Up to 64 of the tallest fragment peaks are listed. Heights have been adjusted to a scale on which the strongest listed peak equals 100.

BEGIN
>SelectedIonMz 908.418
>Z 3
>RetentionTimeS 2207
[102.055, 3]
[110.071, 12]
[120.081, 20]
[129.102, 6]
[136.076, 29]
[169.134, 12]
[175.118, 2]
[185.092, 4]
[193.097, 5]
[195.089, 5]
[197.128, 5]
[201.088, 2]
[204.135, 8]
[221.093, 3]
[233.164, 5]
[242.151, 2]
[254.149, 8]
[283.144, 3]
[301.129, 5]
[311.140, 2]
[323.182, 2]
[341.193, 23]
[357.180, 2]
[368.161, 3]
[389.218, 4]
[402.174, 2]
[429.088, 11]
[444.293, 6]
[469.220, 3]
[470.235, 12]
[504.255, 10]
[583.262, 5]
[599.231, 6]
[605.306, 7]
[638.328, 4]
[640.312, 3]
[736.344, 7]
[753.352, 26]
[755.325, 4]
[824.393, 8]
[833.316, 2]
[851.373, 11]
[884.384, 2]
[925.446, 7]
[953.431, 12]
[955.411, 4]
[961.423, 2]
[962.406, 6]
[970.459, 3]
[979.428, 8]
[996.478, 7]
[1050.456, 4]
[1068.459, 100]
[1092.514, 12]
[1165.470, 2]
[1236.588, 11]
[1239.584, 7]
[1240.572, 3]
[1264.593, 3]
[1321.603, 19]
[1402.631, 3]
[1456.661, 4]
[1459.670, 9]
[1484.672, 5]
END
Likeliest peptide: (+42.01)-AAERPADAEDPVGYFLQDMTYHGK (99%)
Molecular formula: C120H175N31O40S; Theoretical neutral mass: 2722.2333 Da; Intensity explained: 86%; Precursor neutral mass: 2722.232 Da
What each peak is:
* 1068.46 = b10
* 136.08 = imm. Y
* 753.35 = b7
* 341.19 = y3
* 120.08 = imm. F
* 1321.60 = b13
* 953.43 = b9
* 1092.51 = y9
* 169.13 = internal-PV-CO
* 110.07 = imm. H
* 470.24 = b4
* 851.37 = y7
* 1236.59 = a12
* 504.26 = y4
* 1459.67 = y12
* 979.43 = y8
* 824.39 = b8
* 254.15 = internal-PVG
* 204.14 = y2
* 605.31 = y5
* 736.34 = y6
* 1239.58 = y10
* 129.10 = y1-H2O
* 599.23 = internal-PADAED
* 962.41 = y8-NH3
* 1484.67 = b14
* 193.10 = internal-GY-CO
* 195.09 = internal-HG
* 583.26 = b11²⁺
* 301.13 = internal-YH
* 197.13 = internal-PV
* 638.33 = b6
* 185.09 = b2
* 389.22 = internal-FLQ
* 1050.46 = b10-H2O
* 1264.59 = b12
* 368.16 = internal-GYF
* 102.06 = imm. E
* 283.14 = internal-YF-CO
* 221.09 = internal-GY
* 961.42 = y8-H2O
* 357.18 = internal-LQD
* 201.09 = internal-AE
* 311.14 = internal-YF
* 323.18 = y3-H2O
* 242.15 = internal-LQ

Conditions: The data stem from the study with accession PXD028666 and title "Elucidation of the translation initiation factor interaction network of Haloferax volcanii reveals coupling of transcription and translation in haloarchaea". Organism: Haloferax volcanii. The study maps the protein-protein interaction network of archaeal translation initiation factors and RNA polymerase subunits in Haloferax volcanii. N-terminally His6-tagged baits were overproduced in deletion or wild-type strains, affinity isolated under high salt, and co-isolated proteins identified by LC-MS/MS, with DHFR-overproducing and empty-vector strains as negative controls, in three biological replicates. Experimental condition: material: cytoplasmic extract, nickel affinity eluate; extract: His6-tag co-affinity isolation, tryptic digest. Cleavage enzyme: trypsin. Note that the data were acquired on LTQ Orbitrap Velos with HCD fragmentation.